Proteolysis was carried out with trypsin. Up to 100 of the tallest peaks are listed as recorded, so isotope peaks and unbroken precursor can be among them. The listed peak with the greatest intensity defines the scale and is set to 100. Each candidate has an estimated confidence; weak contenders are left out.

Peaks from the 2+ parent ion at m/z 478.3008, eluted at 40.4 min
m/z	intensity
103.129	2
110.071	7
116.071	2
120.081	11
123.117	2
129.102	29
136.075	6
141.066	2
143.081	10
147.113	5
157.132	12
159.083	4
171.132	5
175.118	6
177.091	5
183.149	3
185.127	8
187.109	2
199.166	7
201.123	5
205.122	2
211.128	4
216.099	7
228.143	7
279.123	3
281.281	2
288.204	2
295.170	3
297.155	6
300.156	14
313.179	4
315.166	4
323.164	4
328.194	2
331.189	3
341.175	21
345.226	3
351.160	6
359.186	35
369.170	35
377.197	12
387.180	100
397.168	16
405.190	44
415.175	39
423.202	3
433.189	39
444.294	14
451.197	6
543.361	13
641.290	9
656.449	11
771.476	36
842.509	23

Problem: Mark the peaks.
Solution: 175.118 [y(1) +R] | 288.204 [y(2) +L] | 345.226 [y(3) +G] | 444.294 [y(4) +V] | 543.361 [y(5) +V] | 656.449 [y(6) +L] | 771.476 [y(7) +D] | 842.509 [y(8) +A] | 185.127 [b(2) +IA] | 300.156 [b(3) +D] | 328.194 [y(3)-NH3] | 157.132 [a(2)]

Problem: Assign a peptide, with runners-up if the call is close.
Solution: {"IADLVVGLR": "99%"}

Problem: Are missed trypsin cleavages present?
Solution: No, none.